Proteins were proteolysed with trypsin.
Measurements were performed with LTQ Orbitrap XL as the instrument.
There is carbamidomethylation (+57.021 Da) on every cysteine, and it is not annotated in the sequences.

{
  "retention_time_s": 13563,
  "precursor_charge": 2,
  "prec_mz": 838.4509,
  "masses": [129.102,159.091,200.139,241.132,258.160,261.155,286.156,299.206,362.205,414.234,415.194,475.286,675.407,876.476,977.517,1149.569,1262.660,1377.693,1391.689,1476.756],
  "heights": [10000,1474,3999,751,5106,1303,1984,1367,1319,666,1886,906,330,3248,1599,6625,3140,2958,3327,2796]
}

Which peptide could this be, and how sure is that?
{"AKVDIDDLMSILTNK": "secure"}

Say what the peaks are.
y2 = 261.155; y3 = 362.205; y4 = 475.286; y6 = 675.407; y10 = 1149.569; y11 = 1262.660; y12 = 1377.693; y13 = 1476.756; b2 = 200.139; b3 = 299.206; b4 = 414.234; y1-H2O = 129.102
Looks chimeric with: WVELGDTPFCLALR, charge 2, m/z 838.92; its peaks: b2 = 286.156; b3 = 415.194; y7 = 876.476; y8 = 977.517; y12 = 1391.689